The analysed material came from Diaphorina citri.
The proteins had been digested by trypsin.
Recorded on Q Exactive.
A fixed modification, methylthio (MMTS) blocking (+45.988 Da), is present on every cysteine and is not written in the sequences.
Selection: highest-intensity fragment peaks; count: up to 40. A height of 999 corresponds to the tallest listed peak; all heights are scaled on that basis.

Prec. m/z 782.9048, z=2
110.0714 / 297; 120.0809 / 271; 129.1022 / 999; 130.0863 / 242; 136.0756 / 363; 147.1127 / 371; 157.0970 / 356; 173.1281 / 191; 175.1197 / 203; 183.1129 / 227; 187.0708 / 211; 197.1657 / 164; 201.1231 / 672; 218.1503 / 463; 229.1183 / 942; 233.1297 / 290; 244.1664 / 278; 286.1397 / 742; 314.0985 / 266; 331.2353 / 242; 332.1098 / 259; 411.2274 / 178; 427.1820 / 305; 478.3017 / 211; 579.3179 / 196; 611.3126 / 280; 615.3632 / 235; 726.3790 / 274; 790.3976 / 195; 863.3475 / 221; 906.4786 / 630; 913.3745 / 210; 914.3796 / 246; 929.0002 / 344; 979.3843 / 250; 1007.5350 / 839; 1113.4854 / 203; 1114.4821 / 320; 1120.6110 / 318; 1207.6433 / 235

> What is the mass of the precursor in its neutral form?
Multiplying (m/z − 1.00728) by 2 gives a neutral mass of 1563.795 Da.

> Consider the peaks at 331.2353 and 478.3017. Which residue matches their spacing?
The spacing of 147.0664 matches phenylalanine (F), whose residue mass is 147.0684.

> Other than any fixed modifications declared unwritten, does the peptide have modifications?
None.

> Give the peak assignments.
129.1022 (y(1)-H2O), 229.1183 (b(2)), 1007.5350 (y(8)), 201.1231 (a(2)), 906.4786 (y(7)), 218.1503 (y(2)), 147.1127 (y(1)), 136.0756 (imm Y), 1120.6110 (y(9)), 427.1820 (b(4)-H2O), 110.0714 (imm H), 726.3790 (y(6)-NH3), 120.0809 (imm F), 314.0985 (internal DES-H2O), 332.1098 (internal DES), 331.2353 (y(3)), 130.0863 (y(1)-NH3), 615.3632 (y(5)), 1207.6433 (y(10)), 478.3017 (y(4))

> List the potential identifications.
LDESLTYQHFLAK (confidence 99%)

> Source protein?
Spectrin alpha chain (LOC103516242, A0A1S3DD98), residues 1813 to 1825; it is shared, with other genes numbering 3.

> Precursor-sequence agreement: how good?
Theoretical m/z 782.9039; mass error +1.1 ppm.